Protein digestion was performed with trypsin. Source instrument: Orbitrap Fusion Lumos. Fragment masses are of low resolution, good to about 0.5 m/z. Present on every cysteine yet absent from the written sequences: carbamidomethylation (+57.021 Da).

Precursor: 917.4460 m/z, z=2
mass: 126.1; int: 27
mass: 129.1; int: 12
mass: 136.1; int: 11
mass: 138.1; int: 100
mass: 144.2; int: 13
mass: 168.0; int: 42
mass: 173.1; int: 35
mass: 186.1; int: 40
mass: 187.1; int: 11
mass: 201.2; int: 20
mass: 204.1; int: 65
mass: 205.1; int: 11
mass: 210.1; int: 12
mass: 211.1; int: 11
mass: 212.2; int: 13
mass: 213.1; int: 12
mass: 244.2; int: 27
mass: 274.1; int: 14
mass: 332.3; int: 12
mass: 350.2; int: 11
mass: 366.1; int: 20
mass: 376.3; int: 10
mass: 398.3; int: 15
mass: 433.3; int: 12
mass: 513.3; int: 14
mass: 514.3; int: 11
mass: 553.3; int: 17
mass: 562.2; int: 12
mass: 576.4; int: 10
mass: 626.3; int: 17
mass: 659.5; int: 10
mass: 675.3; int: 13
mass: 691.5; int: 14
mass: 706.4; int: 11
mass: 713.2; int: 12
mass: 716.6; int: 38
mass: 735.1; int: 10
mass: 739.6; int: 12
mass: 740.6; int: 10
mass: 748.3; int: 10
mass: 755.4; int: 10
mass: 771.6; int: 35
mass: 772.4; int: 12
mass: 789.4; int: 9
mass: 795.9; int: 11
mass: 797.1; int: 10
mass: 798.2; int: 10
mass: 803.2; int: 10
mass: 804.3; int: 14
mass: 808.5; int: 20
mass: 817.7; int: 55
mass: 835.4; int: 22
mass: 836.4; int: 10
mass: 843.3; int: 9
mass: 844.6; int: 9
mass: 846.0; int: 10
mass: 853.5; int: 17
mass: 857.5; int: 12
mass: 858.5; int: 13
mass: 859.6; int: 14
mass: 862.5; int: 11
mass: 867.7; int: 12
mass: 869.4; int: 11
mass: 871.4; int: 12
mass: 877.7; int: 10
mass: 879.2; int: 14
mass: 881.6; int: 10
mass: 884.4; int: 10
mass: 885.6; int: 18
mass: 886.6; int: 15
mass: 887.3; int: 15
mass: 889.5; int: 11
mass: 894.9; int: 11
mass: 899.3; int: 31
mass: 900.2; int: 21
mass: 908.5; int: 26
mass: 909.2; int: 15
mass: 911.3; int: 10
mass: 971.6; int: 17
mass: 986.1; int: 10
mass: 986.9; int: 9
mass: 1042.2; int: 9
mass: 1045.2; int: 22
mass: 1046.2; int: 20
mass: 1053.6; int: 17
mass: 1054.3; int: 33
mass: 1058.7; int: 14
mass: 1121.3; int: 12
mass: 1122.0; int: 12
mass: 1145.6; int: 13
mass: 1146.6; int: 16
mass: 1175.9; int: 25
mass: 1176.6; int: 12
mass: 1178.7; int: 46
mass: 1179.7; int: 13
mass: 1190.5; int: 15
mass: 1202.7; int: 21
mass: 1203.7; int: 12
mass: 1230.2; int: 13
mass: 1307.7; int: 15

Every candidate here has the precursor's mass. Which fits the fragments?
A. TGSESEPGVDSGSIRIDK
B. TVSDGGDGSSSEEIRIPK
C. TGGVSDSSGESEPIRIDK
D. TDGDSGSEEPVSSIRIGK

Answer: B
Matches among the b and y ions: 4 for A, 16 for B, 8 for C and 4 for D.

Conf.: 0.99
Identified fragments: 817.7: y16++, 716.6: y14++, 173.1: a2, 244.2: y2, 908.5: parent-H2O++, 1202.7: y11, 201.2: b2, 626.3: y5, 971.6: y8, 1190.5: b13-H2O, 513.3: y4, 1058.7: y9, 1145.6: y10, 129.1: y1-H2O, 1203.7: y11 iso1, 755.4: y6, 659.5: y12++, 884.4: y7